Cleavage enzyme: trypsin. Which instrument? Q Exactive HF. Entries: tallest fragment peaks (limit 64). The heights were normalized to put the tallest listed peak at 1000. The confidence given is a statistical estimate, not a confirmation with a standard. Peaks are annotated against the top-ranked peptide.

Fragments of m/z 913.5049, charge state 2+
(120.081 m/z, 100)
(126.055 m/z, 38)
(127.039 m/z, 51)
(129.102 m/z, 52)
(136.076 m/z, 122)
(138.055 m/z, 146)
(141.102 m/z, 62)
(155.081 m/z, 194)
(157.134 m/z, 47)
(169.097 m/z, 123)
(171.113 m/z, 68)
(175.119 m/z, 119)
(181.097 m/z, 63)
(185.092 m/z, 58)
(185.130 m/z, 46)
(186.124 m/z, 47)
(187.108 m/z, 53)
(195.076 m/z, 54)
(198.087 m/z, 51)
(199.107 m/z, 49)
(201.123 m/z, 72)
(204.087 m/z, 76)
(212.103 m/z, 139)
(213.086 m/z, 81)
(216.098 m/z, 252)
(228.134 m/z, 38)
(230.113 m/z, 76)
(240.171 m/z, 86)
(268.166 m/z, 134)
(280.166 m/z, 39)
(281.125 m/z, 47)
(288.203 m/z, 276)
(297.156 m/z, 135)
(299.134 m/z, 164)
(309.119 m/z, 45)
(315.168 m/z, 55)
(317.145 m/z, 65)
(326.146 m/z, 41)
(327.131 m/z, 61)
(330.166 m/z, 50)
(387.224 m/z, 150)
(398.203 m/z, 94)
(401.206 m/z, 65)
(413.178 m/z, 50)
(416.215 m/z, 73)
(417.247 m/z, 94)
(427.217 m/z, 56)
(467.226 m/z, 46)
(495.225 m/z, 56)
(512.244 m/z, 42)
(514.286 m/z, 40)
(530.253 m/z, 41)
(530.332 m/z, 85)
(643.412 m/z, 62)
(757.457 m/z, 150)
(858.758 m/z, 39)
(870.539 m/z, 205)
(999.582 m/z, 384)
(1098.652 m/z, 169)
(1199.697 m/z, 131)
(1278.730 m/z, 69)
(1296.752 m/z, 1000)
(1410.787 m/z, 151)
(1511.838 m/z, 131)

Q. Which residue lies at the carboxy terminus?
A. Arginine, written R.

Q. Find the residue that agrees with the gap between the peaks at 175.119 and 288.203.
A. The gap is 113.084, which matches leucine or isoleucine (L/I), residue mass 113.084.

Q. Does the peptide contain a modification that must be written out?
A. No, none.

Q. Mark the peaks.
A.
175.119 → y(1) +R
288.203 → y(2) +L
417.247 → y(3) +E
530.332 → y(4) +L
643.412 → y(5) +L
757.457 → y(6) +N
870.539 → y(7) +L
999.582 → y(8) +E
1098.652 → y(9) +V
1199.697 → y(10) +T
1296.752 → y(11) +P
1410.787 → y(12) +N
1511.838 → y(13) +T
187.108 → b(2) +VS
315.168 → b(3) +Q
416.215 → b(4) +T
530.253 → b(5) +N
1278.730 → y(11)-H2O
169.097 → b(2)-H2O
297.156 → b(3)-H2O
398.203 → b(4)-H2O
512.244 → b(5)-H2O
171.113 → int(PT-CO)
181.097 → int(PT-H2O)
198.087 → int(SQ-H2O)
199.107 → int(PT)
201.123 → int(TV)
212.103 → int(NP)
216.098 → int(SQ)
228.134 → int(LN)
230.113 → int(QT)
299.134 → int(SQT-H2O)
317.145 → int(SQT)
330.166 → int(TVE)
427.217 → int(PTVE)

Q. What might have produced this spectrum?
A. {"VSQTNPTVELNLLELR": 0.99}

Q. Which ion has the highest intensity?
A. Ion: y(11). m/z: 1296.752. Corresponds to the last 11 residues (PTVELNLLELR), charge 1+.

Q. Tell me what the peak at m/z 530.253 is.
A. For m/z 530.253, the assignment is b(5): the first 5 residues (VSQTN), charge 1+.